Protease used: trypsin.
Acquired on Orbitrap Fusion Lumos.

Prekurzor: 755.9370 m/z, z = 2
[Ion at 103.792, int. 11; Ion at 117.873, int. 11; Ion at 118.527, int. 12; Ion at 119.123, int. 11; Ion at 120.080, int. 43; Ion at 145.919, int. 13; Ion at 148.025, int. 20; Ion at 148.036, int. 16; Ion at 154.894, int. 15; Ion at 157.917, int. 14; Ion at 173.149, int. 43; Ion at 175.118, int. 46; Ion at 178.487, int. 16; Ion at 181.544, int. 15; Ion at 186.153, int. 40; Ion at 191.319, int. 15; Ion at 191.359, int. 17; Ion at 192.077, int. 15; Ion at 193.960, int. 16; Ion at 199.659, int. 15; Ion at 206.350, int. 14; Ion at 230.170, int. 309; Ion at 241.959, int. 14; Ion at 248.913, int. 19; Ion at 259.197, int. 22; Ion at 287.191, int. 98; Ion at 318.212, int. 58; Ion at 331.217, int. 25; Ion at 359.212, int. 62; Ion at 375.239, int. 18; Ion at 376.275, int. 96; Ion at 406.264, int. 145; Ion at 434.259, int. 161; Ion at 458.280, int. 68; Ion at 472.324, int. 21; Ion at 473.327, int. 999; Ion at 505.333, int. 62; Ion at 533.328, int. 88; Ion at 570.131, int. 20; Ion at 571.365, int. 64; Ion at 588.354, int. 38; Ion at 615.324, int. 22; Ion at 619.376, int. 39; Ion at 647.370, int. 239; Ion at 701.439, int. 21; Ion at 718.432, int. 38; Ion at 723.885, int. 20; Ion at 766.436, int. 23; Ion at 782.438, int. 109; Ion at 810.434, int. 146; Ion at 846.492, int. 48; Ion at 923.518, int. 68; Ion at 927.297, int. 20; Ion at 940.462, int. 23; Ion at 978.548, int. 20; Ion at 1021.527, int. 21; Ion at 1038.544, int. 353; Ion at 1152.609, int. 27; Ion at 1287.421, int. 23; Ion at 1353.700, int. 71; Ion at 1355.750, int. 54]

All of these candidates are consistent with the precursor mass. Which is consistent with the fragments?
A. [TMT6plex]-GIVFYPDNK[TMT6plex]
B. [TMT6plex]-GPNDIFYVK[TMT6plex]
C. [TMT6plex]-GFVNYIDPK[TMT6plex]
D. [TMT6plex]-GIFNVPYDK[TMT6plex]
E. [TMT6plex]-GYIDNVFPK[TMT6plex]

C

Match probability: 99%
Annotated peaks:
* 473.327 = y2
* 1038.544 = b7
* 230.170 = cleaved tag
* 647.370 = b4
* 434.259 = b2
* 810.434 = b5
* 406.264 = a2
* 782.438 = a5
* 287.191 = b1
* 376.275 = y1
* 533.328 = b3
* 923.518 = b6
* 505.333 = a3
* 846.492 = y5-H2O
* 120.080 = Imm-F
* 619.376 = a4
* 588.354 = y3
* 259.197 = a1
* 701.439 = y4
* 978.548 = y6